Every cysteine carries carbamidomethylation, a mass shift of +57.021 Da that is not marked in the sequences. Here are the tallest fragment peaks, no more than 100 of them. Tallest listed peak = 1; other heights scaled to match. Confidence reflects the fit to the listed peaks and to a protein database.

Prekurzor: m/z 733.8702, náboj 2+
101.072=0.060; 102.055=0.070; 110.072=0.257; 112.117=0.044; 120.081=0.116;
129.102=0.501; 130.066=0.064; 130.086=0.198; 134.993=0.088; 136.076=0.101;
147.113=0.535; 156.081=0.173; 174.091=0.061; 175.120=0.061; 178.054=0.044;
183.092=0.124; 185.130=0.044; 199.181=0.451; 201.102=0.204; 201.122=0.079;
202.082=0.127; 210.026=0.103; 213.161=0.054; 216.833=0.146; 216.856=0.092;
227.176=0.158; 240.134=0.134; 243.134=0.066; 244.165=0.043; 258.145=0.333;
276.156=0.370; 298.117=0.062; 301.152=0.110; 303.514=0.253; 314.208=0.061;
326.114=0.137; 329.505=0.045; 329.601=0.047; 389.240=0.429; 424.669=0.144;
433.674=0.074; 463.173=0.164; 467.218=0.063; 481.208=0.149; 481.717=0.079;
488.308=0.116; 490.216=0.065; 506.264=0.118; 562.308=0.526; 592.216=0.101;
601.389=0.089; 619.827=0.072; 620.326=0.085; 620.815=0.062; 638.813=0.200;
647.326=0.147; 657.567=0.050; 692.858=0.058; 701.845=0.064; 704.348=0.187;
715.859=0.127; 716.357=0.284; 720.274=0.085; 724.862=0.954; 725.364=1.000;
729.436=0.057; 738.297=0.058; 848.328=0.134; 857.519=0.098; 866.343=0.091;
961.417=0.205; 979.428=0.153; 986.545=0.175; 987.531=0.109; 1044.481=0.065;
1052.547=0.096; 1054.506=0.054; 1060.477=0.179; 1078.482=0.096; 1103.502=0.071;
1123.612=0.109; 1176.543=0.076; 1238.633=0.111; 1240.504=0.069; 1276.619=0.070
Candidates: {"(ac)-WDHEQQLVLEK": "80%", "anything else": "20%"}
Fragment matches:
101.072	immonium Q
102.055	immonium E
110.072	immonium H
129.102	y1-18
130.086	y1-17
147.113	y1
201.102	a1
213.161	LV internal
243.134	LE internal
258.145	y2-18
276.156	y2
326.114	b2-18
389.240	y3
424.669	b6-18^2
433.674	b6^2
463.173	b3-18
481.208	b7-18^2
488.308	y4
490.216	b7^2
562.308	y9^2
592.216	b4-18
601.389	y5
619.827	y10^2
620.326	y10^2 iso1
720.274	b5-18
724.862	precursor-18^2
725.364	precursor-17^2
738.297	b5
848.328	b6-18
857.519	y7
866.343	b6
961.417	b7-18
979.428	b7
986.545	y8
1060.477	b8-18
1078.482	b8
1123.612	y9
1238.633	y10

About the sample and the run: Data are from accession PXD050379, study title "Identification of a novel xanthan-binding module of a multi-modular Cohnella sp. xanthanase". The sample was taken from Cohnella sp. A xanthan-degrading Cohnella sp. isolate from spoiled food thickener was grown on LB, glucose mineral medium or xanthan mineral medium. Culture supernatant secretomes (three biological replicates per medium) were compared by label-free proteomics to find xanthan-induced enzymes, leading to the xanthanase CspXan9 and its novel CBM66 xanthan-binding module. Experimental condition: strain: 56 VKM B-36720; genome: JAZDQE000000000; material: culture supernatant (secretome); extract: in-gel tryptic digest. Proteins were digested with trypsin. Instrument used: Q Exactive HF. Fragmentation used: HCD.